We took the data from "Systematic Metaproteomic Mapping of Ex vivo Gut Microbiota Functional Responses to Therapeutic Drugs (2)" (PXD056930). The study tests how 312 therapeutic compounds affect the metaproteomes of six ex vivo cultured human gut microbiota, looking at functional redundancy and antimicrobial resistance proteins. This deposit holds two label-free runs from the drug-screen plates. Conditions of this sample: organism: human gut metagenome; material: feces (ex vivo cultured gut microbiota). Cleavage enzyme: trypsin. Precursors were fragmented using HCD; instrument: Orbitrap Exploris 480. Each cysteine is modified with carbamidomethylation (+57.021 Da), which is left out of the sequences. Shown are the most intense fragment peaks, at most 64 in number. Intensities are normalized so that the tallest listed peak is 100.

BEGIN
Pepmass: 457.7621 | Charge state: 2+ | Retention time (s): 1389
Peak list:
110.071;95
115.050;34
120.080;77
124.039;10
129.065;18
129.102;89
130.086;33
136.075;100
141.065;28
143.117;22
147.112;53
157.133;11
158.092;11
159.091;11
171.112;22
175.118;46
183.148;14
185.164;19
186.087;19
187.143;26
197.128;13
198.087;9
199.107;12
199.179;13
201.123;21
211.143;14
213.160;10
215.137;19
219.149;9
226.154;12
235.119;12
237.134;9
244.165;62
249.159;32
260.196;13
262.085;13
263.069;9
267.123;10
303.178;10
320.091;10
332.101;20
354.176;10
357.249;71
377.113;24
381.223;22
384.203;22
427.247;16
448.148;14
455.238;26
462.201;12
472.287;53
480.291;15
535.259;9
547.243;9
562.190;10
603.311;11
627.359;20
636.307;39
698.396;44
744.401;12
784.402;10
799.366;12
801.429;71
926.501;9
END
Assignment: IGNCLPLK - 0.99
Modifications: only the fixed ones; Elemental formula: C40H71N11O11S; Monoisotopic mass: 913.5055 Da; Mass error: +4.5 ppm; Intensity explained: 25%; Bonds covered: 5 of 7; Observed mass: 913.510 Da
Peak annotations: {"129.102": "y1-H2O", "130.086": "y1-NH3", "143.117": "a2", "147.112": "y1", "171.112": "b2", "260.196": "y2", "357.249": "y3", "744.401": "y6", "784.402": "y7-NH3", "801.429": "y7"}
Further peaks fit a co-eluting peptide: GGAGGM(+15.99)DIAFVHPK [z=3] - b2 115.050, b3 186.087, y2 244.165, y3 381.223, y4 480.291, b7 562.190, y5 627.359, y6 698.396, y8 926.501